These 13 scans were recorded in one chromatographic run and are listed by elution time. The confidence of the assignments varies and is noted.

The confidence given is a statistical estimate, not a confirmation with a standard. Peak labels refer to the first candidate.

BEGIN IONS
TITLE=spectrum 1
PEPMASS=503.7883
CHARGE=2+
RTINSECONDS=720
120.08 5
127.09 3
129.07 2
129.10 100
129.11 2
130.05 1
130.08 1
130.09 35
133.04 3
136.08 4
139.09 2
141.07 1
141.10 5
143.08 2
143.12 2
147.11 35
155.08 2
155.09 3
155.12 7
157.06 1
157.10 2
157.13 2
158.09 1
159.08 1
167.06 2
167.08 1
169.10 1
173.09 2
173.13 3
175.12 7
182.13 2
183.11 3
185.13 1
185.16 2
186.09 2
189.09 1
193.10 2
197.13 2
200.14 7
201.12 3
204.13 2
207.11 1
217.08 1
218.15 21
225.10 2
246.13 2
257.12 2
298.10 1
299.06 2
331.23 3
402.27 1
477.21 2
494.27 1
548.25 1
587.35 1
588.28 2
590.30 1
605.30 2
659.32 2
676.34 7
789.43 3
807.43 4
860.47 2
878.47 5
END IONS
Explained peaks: -
Proposed peptide: not identified

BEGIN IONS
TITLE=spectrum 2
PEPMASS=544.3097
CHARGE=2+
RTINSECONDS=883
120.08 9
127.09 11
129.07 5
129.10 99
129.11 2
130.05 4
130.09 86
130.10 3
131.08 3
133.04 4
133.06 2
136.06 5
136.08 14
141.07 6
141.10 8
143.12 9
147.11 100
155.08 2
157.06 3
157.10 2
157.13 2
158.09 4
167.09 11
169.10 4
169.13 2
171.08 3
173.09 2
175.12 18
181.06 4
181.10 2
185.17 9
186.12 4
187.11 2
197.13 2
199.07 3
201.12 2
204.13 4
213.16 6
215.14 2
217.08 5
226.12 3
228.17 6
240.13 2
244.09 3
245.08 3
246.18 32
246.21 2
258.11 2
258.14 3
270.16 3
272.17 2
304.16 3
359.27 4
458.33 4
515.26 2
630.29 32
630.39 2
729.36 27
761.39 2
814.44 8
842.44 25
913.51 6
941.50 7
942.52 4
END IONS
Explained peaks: y1-H2O at 129.10; y1-NH3 at 130.09; y1 at 147.11; internal AT-H2O at 155.08; internal AT at 173.09; internal VL-CO at 185.17; internal VL at 213.16; internal ED-CO at 217.08; y2-H2O at 228.17; internal ED at 245.08; y2 at 246.18; y3 at 359.27; y4 at 458.33; b4 at 515.26; b5 at 630.29; b6 at 729.36; a7 at 814.44; b7 at 842.44; a8 at 913.51; b8 at 941.50
Proposed peptide: (+57.02)-RATEDVLVK
Probability: 0.35
Runners-up: RATE(+57.02)DVLVK, probability 0.15; RATED(+57.02)VLVK, probability 0.10

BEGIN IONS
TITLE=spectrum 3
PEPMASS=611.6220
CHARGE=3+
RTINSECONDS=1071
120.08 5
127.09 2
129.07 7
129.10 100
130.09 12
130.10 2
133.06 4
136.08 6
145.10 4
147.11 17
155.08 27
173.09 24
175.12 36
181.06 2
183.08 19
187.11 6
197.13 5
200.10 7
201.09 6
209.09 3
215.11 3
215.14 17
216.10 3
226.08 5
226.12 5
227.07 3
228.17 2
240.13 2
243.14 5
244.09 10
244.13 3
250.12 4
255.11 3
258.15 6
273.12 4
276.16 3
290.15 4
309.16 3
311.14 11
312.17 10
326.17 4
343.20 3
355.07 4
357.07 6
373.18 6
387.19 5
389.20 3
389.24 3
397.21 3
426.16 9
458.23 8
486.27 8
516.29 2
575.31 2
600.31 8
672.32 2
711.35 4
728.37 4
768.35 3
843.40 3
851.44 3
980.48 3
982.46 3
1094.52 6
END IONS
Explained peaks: a2 at 173.09; y1 at 175.12; b2-H2O at 183.08; b2 at 201.09; y2-NH3 at 273.12; y2 at 290.15; b3-H2O at 311.14; internal DVK at 343.20; b4-H2O at 426.16; internal DVKD at 458.23; b7-H2O at 768.35; y14-H2O²⁺ at 843.40; b9-H2O at 982.46
Proposed peptide: EAQDVKDVDQNLM(+57.02)DR
Probability: 0.30
Runners-up: EAQDVKDVD(+57.02)QNLMDR, probability 0.05

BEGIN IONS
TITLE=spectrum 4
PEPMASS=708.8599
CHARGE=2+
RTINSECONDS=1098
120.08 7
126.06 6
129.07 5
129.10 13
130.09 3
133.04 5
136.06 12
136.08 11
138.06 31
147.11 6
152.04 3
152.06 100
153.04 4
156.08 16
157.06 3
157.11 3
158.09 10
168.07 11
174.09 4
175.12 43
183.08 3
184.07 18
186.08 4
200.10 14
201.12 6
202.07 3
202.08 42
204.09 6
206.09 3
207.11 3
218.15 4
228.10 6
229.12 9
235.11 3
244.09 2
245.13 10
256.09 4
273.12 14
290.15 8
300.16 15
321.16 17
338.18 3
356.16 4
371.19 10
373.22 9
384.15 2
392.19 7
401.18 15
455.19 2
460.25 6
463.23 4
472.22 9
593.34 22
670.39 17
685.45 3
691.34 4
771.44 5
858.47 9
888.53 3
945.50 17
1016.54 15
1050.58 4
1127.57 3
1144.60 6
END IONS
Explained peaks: y1-H2O at 157.11; y1-NH3 at 158.09; a2 at 174.09; y1 at 175.12; b2-H2O at 184.07; b2 at 202.08; a3 at 245.13; b3 at 273.12; y3 at 373.22; b4-NH3 at 384.15; b4 at 401.18; b5-NH3 at 455.19; y4 at 460.25; b5 at 472.22; y6 at 670.39; y7 at 771.44; y8 at 858.47; y9 at 945.50; y10 at 1016.54; y11-NH3 at 1127.57; y11 at 1144.60
Proposed peptide: (+57.02)-SGAQASSTPLSPTR
Probability: 0.70

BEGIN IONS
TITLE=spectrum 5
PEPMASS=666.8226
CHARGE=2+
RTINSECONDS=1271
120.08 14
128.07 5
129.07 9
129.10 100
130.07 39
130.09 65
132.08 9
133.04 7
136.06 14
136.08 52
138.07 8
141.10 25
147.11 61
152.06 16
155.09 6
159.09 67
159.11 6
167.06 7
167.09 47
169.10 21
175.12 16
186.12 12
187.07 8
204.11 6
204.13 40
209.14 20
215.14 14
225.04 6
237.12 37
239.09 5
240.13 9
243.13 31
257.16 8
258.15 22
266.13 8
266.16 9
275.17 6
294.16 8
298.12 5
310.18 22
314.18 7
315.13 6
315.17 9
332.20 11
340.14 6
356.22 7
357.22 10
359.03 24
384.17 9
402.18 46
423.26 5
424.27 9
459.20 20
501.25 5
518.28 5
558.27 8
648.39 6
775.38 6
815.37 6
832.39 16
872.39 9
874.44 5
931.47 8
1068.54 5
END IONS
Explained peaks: y1-H2O at 129.10; y1-NH3 at 130.09; imm(Y) at 136.08; y1 at 147.11; imm(W) at 159.09; a2 at 237.12; y2-H2O at 257.16; y2-NH3 at 258.15; y2 at 275.17; internal HVG at 294.16; b3-H2O at 384.17; b3 at 402.18; b4 at 501.25; b5 at 558.27; y5 at 775.38; y6-NH3 at 815.37; y6 at 832.39; b7 at 872.39; y7 at 931.47; y8 at 1068.54
Proposed peptide: TYHVGE(+57.02)QWQK
Probability: 0.65

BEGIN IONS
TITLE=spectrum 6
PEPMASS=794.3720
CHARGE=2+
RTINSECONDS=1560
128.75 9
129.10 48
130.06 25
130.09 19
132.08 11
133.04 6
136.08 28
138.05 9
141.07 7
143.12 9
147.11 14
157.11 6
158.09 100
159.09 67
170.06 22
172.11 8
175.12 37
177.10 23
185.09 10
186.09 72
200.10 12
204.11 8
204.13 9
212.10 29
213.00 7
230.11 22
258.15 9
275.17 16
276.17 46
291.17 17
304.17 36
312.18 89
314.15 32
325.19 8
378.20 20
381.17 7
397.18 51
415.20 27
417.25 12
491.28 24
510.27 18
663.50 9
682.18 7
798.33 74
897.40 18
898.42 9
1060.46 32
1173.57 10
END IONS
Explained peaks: imm(C(cam)) at 133.04; imm(Y) at 136.08; y1-H2O at 157.11; a2 at 158.09; internal AQ-CO at 172.11; y1 at 175.12; b2 at 186.09; internal AQ at 200.10; internal PN at 212.10; internal QT at 230.11; y2 at 312.18; b3 at 314.15; b4-H2O at 397.18; b4 at 415.20; b5-H2O at 510.27; y6 at 798.33; y7 at 897.40; y8 at 1060.46
Proposed peptide: (+57.02)-GAQTLYVPNC(+57.02)DHR
Probability: 0.70

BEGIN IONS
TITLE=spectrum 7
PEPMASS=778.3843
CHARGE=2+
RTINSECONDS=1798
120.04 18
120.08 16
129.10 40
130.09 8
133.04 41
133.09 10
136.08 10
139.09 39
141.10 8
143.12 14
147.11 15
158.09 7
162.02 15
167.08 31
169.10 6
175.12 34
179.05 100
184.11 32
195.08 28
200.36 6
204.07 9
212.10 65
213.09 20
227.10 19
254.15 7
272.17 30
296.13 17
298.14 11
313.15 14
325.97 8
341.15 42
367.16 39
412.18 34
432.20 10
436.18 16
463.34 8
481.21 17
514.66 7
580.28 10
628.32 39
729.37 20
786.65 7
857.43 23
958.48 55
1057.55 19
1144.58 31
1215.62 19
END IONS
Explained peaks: imm(C(cam)) at 133.04; y1-NH3 at 158.09; y1 at 175.12; a2 at 184.11; b2 at 212.10; internal PE at 227.10; y2 at 272.17; internal PEA at 298.14; a3 at 313.15; b3 at 341.15; b4 at 412.18; y3 at 432.20; b5-H2O at 481.21; b6-H2O at 580.28; y5 at 628.32; y6 at 729.37; y7 at 857.43; y8 at 958.48; y9 at 1057.55; y10 at 1144.58; y11 at 1215.62
Proposed peptide: (+57.02)-GPEASVTQTPVC(+57.02)PR
Probability: 0.70

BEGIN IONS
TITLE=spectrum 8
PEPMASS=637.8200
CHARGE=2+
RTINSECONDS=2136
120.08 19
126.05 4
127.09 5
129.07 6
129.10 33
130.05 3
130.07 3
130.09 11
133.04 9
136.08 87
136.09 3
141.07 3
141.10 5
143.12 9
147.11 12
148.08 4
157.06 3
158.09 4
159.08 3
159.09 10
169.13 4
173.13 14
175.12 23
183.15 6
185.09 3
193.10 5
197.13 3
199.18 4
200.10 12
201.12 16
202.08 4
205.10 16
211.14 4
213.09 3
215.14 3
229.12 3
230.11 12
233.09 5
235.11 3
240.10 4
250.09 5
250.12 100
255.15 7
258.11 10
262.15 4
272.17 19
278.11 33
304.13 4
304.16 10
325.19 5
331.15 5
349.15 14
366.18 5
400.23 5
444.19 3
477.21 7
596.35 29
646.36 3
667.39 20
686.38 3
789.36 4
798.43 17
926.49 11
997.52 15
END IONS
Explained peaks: imm(Y) at 136.08; y1-NH3 at 158.09; internal PV-CO at 169.13; y1 at 175.12; internal PV at 197.13; internal AQ at 200.10; internal YA at 235.11; a2 at 250.12; y2-NH3 at 255.15; y2 at 272.17; b2 at 278.11; internal PVQ at 325.19; internal AQM at 331.15; b3 at 349.15; y3 at 400.23; b4 at 477.21; y5 at 596.35; y6 at 667.39; y7 at 798.43; y8 at 926.49; y9 at 997.52
Proposed peptide: (+57.02)-GYAQMAPVQPR
Probability: 0.65

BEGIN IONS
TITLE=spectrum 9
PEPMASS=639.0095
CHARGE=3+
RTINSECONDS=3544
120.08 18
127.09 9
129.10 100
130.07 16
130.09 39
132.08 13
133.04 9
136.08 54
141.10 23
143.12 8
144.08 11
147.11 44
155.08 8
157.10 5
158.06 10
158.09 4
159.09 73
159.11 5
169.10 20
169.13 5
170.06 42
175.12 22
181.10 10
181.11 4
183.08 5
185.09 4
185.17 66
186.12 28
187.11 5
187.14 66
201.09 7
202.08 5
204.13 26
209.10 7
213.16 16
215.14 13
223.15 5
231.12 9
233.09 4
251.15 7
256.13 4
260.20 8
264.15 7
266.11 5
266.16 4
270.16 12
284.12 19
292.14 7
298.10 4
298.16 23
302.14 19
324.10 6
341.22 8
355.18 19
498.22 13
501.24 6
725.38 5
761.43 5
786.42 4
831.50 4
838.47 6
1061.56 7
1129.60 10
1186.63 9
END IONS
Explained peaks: y1-H2O at 129.10; y1-NH3 at 130.09; imm(Y) at 136.08; y1 at 147.11; imm(W) at 159.09; y2 at 260.20; internal EAT-H2O at 284.12; internal PGH at 292.14; internal EAT at 302.14; b2-NH3 at 355.18; b3 at 501.24; y6 at 725.38; b6 at 786.42; y7 at 838.47; y10 at 1129.60
Proposed peptide: (+57.02)-WKEATIPGHLNSYTIK
Probability: 0.30
Runners-up: WKE(+57.02)ATIPGHLNSYTIK, probability 0.05

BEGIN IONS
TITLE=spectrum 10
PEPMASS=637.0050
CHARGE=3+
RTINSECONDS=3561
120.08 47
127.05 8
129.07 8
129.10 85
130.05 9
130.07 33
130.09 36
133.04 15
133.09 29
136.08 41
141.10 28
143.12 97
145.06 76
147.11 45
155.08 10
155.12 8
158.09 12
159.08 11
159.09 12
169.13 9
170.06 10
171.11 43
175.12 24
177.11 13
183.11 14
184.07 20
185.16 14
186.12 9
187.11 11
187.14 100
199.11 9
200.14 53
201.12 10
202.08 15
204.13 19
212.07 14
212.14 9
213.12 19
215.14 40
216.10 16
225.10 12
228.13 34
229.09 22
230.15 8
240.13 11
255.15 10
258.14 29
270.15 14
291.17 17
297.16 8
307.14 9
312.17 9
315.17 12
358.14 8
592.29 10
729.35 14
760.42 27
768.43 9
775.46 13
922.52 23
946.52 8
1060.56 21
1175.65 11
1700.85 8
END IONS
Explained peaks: b1 at 145.06; y1-NH3 at 158.09; y1 at 175.12; b2-H2O at 184.07; b2 at 202.08; y2-NH3 at 255.15; b3-H2O at 297.16; y3-NH3 at 312.17; b3 at 315.17; y8 at 768.43; y10 at 922.52
Proposed peptide: (+57.02)-SGLGSQVGLMPGSVGPVGPR
Probability: 0.25
Runners-up: SGLGSQVGLM(+57.02)PGSVGPVGPR, probability 0.10

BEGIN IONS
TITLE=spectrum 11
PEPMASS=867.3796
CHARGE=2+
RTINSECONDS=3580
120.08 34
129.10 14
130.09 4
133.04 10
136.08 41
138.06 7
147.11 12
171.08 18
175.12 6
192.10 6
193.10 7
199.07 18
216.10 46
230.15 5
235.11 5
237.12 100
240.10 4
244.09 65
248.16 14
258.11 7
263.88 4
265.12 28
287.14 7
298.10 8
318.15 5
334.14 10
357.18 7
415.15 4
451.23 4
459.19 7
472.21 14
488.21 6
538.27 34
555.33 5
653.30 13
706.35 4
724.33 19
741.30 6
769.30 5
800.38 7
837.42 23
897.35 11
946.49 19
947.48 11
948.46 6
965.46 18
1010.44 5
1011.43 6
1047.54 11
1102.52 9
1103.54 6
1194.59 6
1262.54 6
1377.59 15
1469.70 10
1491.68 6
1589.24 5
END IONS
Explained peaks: imm(F) at 120.08; imm(C(cam)) at 133.04; a2 at 216.10; internal SF at 235.11; b2 at 244.09; y2-NH3 at 287.14; internal C(+57.02)H at 298.10; b3 at 357.18; y3 at 451.23; b4 at 472.21; y4 at 538.27; y5 at 653.30; y6 at 724.33; a6 at 741.30; b6 at 769.30; y7 at 837.42; b7 at 897.35; y8-NH3 at 948.46; y8 at 965.46; b8 at 1010.44; b8 13C at 1011.43; y9 at 1102.52; y11 at 1377.59
Proposed peptide: (+57.02)-GELDC(+57.02)HQLADSFRE
Probability: 0.70

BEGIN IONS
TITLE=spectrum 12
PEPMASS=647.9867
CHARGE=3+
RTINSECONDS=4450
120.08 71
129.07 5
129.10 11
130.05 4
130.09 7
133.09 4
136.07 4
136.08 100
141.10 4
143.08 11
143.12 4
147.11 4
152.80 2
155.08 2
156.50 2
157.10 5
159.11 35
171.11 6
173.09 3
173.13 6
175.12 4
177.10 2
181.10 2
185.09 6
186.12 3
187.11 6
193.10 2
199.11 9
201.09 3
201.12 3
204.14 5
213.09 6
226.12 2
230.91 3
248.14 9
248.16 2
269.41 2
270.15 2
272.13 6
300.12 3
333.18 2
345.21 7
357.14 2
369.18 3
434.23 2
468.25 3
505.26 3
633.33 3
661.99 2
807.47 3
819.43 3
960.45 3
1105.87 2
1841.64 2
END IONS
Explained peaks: imm(F) at 120.08; y1-H2O at 129.10; y1-NH3 at 130.09; imm(Y) at 136.08; internal VA-CO at 143.12; y1 at 147.11; internal AT-H2O at 155.08; internal GV at 157.10; a2 at 159.11; internal VA at 171.11; internal AT at 173.09; internal TV-CO at 173.13; internal PT-H2O at 181.10; internal PS at 185.09; b2 at 187.11; internal PT at 199.11; internal TV at 201.12; internal DGV at 272.13; internal PSD at 300.12; y2 at 333.18; internal PSDG at 357.14; y3 at 434.23; y4 at 505.26; b8 at 819.43; y9 at 960.45
Proposed peptide: SVPTSTVFYPSDGVATE(+57.02)K
Probability: 0.40

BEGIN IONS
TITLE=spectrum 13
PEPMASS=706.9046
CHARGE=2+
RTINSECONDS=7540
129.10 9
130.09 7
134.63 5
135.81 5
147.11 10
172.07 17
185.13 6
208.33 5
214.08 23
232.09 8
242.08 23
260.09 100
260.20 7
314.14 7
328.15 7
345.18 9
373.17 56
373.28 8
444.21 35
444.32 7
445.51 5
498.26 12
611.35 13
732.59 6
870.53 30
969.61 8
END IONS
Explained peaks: y1-H2O at 129.10; y1-NH3 at 130.09; y1 at 147.11; internal LA at 185.13; a2 at 232.09; b2-H2O at 242.08; b2 at 260.09; y2 at 260.20; internal PSE at 314.14; a3 at 345.18; b3 at 373.17; y3 at 373.28; b4 at 444.21; y4 at 444.32; internal PSELA at 498.26; y8 at 870.53; y9 at 969.61
Proposed peptide: (+57.02)-SDLAVPSELALLK
Probability: 0.75

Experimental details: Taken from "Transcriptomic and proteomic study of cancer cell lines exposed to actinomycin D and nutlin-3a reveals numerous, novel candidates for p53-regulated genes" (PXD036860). The origin of the sample is Homo sapiens. Conditions of this sample: strain: A549; time: 48 h; medium: DMEM + 10% FBS 24 h, then serum-free DMEM 24 h. Protein cleavage by trypsin. The measurements used Q Exactive as the mass spectrometer and HCD for fragmentation.